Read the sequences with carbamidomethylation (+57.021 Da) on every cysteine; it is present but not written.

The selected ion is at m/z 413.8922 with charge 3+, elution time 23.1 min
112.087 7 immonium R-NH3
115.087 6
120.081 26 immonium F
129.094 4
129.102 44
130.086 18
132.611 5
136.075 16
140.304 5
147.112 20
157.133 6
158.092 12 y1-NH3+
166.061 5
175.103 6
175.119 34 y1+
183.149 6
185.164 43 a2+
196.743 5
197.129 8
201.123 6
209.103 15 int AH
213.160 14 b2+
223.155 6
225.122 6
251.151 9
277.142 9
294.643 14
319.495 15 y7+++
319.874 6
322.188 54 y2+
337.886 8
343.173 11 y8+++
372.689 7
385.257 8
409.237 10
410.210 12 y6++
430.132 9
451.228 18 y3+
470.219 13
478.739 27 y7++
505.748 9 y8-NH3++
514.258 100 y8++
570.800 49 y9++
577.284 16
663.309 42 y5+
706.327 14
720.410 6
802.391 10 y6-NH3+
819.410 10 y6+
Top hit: VLAHRPDEFR
Confidence: very high, 99%
Competing matches: none close
Mods: none; Elemental formula: C55H86N18O15; Calculated mass: 1238.6520 Da; Mass error: +2.2 ppm; Intensity explained: 63%; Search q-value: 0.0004; Measured neutral mass: 1238.655 Da; Residues whose order the peaks leave open: P6-D7

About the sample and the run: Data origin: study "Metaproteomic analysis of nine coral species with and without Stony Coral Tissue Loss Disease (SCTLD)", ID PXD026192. Conditions of this sample: organism: Meandrina meandrites; material: coral nubbin (tissue with skeleton). The digestion used trypsin. Instrument for these spectra: Orbitrap Fusion Lumos.